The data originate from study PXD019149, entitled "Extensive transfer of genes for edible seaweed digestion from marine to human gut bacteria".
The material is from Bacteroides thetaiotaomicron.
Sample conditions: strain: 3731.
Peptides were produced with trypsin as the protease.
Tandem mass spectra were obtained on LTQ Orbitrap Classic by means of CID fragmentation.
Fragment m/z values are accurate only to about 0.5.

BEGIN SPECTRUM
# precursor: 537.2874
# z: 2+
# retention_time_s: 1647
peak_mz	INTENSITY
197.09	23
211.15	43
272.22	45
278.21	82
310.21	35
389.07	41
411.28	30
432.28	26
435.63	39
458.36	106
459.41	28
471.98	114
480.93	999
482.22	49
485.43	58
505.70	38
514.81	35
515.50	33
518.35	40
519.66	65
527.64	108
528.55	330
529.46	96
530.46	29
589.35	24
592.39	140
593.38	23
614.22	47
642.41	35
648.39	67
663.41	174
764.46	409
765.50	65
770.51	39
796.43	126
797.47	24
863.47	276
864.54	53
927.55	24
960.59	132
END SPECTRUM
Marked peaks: 278.21 y2 +MK, 592.39 y5 +GQE, 663.41 y6 +A, 764.46 y7 +T, 863.47 y8 +V, 432.28 y8^2, 960.59 y9 +P, 480.93 y9^2, 211.15 b2 +IP, 310.21 b3 +V, 411.28 b4 +T, 482.22 b5 +A, 796.43 b8 +GQE, 927.55 b9 +M, 518.35 y4-17, 471.98 y9-18^2, 528.55 prec-18^2, 593.38 y5+i, 765.50 y7+i, 797.47 b8+i, 864.54 y8+i
Sequence: IPVTAGQEMK
Conf.: 99%
Modifications: none; Calculated monoisotopic mass: 1072.5587 Da; Mass error: +1.5 ppm; Explained intensity: 77%; Source protein: Biotin carboxyl carrier protein (cfiA_1, A0A139K8B4)